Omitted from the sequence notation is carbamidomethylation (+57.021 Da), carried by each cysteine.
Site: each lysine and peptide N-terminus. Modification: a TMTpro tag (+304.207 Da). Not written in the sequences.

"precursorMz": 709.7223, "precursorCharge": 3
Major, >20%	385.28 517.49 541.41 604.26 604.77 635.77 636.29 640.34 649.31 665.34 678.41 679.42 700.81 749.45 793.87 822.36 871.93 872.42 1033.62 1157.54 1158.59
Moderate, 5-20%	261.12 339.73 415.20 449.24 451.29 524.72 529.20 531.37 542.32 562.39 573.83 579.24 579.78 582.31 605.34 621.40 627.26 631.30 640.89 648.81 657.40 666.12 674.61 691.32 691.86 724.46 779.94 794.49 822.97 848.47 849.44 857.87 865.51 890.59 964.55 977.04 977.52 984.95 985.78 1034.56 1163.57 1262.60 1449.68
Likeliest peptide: ALDW[Trp->Kynurenin]AVDEAVAHGVPLR
ID confidence: probable
Competing matches: none
PTMs: oxidation to kynurenine on W4; Theoretical neutral mass: 2126.1445 Da; Error: +0.3 ppm; Protein: Universal stress protein family (KY5_7544c, A0A291QLY5); Position in protein: 18-34; Protein's organism: Streptomyces formicae; Neutral mass: 2126.145 Da
Labelled peaks:
871.93: b14++
541.41: y5
678.41: y6
749.45: y7
385.28: y3
640.34: b9++
604.26: b3
793.87: b12++
822.36: b13++
604.77: b8++
679.42: y6 iso1
865.51: b5
964.55: b6
794.49: b4
848.47: y8
977.04: b16++
339.73: y6++
524.72: y10++
1449.68: b11
1163.57: y11
849.44: y8 iso1
582.31: y11++
542.32: y5 iso1
1262.60: y12

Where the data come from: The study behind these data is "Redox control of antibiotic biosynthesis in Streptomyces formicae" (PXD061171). Species of origin: Streptomyces formicae. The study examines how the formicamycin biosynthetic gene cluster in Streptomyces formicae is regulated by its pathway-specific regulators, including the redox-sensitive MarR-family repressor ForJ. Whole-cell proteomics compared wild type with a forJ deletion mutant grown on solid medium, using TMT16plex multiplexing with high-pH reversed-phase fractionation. Experimental condition: material: whole-cell biomass; medium: SFM agar; time: 5 days growth. Digestion enzyme: trypsin. The fragmentation method was CID, and the measurements were made on Orbitrap Eclipse. Low-resolution MS/MS; allow 0.5 m/z on fragment masses.